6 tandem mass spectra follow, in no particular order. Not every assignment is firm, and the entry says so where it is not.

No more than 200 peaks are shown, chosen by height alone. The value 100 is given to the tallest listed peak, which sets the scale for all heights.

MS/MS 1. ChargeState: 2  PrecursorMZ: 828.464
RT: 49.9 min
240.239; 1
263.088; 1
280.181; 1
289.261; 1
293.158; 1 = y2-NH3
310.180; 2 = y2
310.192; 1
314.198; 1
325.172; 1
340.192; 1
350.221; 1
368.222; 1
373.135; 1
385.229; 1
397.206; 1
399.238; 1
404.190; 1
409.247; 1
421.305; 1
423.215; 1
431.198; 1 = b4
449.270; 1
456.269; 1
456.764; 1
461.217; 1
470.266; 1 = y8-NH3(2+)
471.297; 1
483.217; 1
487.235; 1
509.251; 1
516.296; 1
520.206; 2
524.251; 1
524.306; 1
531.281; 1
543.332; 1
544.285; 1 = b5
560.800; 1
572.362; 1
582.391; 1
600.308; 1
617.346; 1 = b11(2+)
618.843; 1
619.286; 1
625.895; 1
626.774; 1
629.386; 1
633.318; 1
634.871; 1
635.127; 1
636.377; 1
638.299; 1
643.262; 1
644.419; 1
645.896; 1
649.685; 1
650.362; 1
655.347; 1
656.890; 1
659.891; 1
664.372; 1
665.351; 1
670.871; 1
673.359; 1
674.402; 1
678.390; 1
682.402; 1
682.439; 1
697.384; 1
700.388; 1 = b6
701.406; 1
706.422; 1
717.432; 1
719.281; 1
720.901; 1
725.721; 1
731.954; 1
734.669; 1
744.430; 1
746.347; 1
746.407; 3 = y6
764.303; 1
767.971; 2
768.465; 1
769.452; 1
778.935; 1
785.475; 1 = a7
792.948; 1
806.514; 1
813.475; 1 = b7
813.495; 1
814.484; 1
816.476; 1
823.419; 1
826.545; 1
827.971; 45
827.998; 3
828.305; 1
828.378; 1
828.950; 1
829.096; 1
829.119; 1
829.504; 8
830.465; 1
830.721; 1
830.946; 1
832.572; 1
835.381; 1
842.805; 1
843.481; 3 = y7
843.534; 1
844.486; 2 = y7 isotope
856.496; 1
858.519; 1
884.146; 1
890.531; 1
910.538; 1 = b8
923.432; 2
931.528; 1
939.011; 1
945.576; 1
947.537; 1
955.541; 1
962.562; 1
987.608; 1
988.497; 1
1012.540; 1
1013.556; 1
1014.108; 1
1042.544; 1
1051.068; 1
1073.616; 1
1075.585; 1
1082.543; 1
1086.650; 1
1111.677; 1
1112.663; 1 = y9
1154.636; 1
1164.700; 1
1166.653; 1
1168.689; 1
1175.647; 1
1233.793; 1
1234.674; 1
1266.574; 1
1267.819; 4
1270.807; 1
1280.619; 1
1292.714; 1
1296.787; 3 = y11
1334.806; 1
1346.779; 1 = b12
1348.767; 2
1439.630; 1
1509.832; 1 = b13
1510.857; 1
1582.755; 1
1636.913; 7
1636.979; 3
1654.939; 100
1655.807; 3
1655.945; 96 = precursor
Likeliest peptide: MLDAIRLPPPELYK
Estimated confidence: 90%
Other possibilities: none
Chemical formula: C77H126N18O20S; Stretches of unproven order: M1-D3, P9-E11

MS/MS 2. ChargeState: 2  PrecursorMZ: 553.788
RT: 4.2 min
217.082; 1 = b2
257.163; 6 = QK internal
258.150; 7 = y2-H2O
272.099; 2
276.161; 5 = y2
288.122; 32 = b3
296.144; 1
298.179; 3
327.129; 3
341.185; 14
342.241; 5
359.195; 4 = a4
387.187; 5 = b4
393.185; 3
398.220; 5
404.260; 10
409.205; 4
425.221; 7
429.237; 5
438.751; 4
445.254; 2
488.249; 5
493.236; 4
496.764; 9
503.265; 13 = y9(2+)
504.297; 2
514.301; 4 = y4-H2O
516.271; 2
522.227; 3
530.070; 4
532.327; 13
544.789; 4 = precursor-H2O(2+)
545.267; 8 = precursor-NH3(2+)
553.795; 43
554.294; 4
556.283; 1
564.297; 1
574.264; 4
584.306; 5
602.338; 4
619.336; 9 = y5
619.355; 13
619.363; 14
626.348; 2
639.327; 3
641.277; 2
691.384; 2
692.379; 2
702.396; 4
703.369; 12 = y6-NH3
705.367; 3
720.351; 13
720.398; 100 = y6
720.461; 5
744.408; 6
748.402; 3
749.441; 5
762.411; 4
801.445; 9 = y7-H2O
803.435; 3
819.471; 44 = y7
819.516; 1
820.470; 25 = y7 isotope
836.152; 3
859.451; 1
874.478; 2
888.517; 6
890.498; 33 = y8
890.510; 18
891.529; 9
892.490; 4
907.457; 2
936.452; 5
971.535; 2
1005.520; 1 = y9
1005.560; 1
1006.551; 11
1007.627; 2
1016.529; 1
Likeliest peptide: TDAVTSQKEK
Estimated confidence: 99%
Other possibilities: none
Chemical formula: C45H79N13O19; Stretches of unproven order: S6-K8, E9-K10

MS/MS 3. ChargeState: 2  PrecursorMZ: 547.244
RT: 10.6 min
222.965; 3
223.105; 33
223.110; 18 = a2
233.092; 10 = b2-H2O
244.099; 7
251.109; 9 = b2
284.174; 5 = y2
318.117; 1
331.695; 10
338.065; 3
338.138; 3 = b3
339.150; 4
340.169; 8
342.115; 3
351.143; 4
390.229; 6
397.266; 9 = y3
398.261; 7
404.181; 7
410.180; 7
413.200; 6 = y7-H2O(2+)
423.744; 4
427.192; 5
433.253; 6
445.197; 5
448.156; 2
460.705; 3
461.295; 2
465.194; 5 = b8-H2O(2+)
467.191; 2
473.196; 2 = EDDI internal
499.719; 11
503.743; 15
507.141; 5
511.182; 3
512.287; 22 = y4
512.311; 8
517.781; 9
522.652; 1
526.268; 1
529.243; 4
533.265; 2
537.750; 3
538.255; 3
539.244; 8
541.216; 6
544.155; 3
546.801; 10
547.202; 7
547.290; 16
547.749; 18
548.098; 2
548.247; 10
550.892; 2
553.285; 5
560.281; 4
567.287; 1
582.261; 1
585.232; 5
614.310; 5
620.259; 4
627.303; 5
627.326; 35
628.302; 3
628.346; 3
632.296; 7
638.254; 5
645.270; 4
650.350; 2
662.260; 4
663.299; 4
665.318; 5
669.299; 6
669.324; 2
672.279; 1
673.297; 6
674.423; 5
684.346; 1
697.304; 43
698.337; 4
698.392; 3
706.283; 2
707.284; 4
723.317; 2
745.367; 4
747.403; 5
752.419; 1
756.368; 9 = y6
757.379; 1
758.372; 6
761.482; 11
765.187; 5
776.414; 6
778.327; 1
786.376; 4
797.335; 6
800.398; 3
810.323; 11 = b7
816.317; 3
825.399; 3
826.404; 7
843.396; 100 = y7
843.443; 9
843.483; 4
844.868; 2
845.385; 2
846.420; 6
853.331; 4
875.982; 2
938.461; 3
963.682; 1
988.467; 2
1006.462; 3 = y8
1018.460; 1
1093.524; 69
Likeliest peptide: SYSEDDIHK
Estimated confidence: 99%
Other possibilities: none
Chemical formula: C46H68N12O19; Stretches of unproven order: E4-D5, H8-K9

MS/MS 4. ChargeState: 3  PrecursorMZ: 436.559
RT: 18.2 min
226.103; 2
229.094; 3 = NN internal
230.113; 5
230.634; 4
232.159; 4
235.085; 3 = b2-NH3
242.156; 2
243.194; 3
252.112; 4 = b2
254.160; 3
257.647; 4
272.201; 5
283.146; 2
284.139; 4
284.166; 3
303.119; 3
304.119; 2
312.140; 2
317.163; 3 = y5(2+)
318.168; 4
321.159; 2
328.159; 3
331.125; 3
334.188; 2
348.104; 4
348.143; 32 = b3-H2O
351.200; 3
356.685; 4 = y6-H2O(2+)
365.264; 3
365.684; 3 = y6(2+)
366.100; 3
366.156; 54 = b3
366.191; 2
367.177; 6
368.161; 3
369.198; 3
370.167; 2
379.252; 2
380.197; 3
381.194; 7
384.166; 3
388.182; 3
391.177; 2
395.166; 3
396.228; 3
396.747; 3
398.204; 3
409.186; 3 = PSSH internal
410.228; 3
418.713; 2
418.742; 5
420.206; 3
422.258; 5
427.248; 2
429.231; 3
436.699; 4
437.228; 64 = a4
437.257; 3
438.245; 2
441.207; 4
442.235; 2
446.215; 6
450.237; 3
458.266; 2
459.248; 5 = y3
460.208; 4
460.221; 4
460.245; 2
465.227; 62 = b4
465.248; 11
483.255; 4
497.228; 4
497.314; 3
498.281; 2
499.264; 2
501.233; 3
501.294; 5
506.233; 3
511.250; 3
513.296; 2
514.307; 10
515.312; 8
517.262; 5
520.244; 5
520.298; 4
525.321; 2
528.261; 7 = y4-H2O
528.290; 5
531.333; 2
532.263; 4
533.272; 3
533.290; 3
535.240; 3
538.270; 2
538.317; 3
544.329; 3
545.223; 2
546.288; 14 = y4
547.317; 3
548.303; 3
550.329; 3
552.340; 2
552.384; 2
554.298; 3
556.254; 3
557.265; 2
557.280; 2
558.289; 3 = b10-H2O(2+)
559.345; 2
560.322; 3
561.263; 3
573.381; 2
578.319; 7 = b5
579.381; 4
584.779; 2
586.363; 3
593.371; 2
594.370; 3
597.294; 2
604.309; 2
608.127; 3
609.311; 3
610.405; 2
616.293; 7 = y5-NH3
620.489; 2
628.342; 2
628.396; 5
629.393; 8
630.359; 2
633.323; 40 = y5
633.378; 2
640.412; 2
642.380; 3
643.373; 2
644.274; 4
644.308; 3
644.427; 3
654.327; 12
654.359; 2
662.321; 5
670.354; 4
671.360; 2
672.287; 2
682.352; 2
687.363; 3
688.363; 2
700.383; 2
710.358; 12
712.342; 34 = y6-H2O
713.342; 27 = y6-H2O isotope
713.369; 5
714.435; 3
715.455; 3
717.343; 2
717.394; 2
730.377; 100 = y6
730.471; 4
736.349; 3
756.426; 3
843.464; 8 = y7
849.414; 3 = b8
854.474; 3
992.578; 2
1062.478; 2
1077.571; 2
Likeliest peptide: HNNVIPSSHFR
Estimated confidence: 99%
Other possibilities: none
Chemical formula: C57H86N20O16; Stretches of unproven order: H1-N2, H9-R11

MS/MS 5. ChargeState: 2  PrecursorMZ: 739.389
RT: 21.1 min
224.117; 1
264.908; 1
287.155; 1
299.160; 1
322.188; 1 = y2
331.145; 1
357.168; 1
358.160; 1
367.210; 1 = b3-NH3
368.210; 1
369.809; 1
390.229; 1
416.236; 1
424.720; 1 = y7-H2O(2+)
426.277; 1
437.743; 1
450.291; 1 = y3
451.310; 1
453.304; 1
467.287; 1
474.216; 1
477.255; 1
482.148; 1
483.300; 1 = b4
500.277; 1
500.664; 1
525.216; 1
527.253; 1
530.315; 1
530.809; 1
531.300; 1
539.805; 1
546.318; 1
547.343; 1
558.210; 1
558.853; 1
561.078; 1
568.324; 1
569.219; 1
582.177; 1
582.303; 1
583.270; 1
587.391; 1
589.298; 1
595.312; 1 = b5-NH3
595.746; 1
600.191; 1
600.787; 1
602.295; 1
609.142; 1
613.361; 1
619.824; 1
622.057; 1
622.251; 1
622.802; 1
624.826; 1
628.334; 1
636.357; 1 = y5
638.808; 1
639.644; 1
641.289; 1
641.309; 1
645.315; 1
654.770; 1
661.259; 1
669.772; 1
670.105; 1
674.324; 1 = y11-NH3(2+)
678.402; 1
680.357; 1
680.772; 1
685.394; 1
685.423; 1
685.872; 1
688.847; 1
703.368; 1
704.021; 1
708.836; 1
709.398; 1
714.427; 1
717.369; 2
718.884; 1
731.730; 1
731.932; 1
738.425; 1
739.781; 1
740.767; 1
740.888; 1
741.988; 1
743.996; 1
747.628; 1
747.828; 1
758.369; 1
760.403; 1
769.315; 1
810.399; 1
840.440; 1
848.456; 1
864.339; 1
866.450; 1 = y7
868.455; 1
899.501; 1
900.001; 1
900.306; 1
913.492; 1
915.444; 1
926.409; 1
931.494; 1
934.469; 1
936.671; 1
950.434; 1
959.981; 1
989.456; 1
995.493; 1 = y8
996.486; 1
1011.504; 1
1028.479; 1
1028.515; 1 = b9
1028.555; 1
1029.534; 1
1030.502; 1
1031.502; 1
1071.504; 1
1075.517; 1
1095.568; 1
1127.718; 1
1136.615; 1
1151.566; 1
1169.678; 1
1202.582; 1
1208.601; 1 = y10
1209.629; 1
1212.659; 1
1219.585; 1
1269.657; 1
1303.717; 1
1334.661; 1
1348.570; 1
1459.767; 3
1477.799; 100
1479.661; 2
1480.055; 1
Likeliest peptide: LRNVETEADKFR
Estimated confidence: 60%
Other possibilities: another sequence or form, probability 40%

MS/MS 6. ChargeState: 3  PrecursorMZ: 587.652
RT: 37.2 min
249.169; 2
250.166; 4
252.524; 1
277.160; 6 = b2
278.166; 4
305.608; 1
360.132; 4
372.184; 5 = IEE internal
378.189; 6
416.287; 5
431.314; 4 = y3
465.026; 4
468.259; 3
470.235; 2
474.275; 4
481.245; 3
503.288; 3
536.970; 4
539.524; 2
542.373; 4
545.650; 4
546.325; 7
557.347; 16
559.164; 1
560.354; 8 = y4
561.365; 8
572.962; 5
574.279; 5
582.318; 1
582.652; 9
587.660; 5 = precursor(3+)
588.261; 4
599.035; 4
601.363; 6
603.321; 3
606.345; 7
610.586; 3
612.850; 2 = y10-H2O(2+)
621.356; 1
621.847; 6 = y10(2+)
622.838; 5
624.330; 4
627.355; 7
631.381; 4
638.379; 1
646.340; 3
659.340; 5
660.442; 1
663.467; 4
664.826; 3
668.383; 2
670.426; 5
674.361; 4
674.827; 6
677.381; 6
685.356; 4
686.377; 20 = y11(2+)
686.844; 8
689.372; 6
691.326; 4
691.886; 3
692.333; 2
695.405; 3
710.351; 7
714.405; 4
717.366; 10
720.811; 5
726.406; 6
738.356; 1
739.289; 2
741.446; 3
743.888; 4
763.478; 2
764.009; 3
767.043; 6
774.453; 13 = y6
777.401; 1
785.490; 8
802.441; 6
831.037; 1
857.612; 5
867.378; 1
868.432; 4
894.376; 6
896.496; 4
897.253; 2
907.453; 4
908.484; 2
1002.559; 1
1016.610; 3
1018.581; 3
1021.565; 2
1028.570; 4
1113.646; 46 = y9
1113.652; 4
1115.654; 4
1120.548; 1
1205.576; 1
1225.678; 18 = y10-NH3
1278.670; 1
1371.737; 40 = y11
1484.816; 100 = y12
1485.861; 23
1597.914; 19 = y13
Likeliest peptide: YIIEEPLEDVEKKR
Estimated confidence: 99%
Other possibilities: none
Chemical formula: C79H129N19O26; Stretches of unproven order: P6-E8, D9-V10, K12-R14

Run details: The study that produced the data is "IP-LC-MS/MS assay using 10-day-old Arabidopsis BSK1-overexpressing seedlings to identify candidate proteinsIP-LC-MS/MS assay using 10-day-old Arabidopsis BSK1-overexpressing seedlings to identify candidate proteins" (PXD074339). Biological source: Arabidopsis thaliana. The study seeks proteins that interact with the kinase BSK1 in Arabidopsis. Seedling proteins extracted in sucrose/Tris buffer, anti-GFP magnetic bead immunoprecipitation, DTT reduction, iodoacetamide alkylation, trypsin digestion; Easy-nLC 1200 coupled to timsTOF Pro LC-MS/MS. Conditions of this sample: material: seedlings; time: 10 days; extract: anti-GFP immunoprecipitation. Proteins were cut into peptides with trypsin. How were the spectra acquired? On timsTOF Pro, using CID.